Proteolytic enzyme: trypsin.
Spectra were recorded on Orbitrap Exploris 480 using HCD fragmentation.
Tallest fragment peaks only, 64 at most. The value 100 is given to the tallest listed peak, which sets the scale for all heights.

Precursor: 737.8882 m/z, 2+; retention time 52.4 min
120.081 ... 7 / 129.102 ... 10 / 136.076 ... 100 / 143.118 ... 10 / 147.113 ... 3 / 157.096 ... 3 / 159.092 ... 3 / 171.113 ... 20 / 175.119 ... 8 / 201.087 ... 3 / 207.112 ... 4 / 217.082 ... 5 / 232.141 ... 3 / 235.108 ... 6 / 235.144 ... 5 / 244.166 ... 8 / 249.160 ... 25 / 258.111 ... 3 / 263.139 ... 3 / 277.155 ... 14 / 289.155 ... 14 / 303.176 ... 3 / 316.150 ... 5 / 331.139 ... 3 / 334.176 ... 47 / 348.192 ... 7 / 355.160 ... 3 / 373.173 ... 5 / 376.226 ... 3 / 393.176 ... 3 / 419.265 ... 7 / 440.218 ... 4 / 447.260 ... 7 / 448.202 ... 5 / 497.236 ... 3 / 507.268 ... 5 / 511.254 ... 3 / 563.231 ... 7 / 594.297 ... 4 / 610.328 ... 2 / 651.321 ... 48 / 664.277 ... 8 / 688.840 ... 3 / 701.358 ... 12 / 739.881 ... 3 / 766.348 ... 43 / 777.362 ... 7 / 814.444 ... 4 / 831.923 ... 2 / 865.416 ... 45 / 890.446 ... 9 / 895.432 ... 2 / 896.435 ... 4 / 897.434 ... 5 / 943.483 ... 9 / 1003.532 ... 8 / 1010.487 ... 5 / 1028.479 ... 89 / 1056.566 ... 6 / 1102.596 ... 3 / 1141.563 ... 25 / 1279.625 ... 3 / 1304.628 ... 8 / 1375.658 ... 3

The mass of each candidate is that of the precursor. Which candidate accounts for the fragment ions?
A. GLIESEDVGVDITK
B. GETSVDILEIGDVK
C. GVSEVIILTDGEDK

The answer is C. In terms of matched b and y ions, the counts are 2 for A, 1 for B and 10 for C.

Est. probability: 98%
Peak identities: a(2) 129.102 | y(1) 147.113 | b(2) 157.096 | b(4)-H2O 355.160 | b(4) 373.173 | y(4) 448.202 | y(5) 563.231 | y(12)-NH3++ 651.321 | y(6) 664.277 | y(7) 777.362 | y(8) 890.446 | y(9) 1003.532 | y(10) 1102.596
Another precursor seems to contribute: AEGYIEIPSNLDR, 2+, precursor 738.87. Ions: y(1) 175.119 | b(2) 201.087 | b(3) 258.111 | y(6) 701.358 | y(7) 814.444 | y(8) 943.483 | y(9) 1056.566